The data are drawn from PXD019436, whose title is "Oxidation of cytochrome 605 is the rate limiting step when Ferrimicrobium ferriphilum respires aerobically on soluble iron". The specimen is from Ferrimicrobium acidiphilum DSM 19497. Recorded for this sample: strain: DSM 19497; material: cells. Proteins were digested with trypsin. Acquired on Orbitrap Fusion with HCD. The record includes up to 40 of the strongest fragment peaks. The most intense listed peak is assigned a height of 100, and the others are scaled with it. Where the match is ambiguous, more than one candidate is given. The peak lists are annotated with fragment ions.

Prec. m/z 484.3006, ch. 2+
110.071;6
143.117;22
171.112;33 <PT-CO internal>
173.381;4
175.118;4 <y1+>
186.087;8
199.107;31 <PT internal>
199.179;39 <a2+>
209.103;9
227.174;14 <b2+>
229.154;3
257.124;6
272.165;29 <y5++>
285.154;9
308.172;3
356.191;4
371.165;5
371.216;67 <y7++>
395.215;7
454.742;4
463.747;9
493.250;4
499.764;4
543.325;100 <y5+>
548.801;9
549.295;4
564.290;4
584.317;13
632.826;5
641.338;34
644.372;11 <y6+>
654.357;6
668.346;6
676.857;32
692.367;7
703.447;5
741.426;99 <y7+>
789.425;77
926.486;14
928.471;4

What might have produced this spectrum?
LLPTPATVR [fairly confident, 95%]

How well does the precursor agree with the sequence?
Theory gives m/z 484.3004; the error is then +0.4 ppm.

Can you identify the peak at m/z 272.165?
The m/z 272.165 peak is y5++, meaning the last 5 residues (PATVR), charge 2+.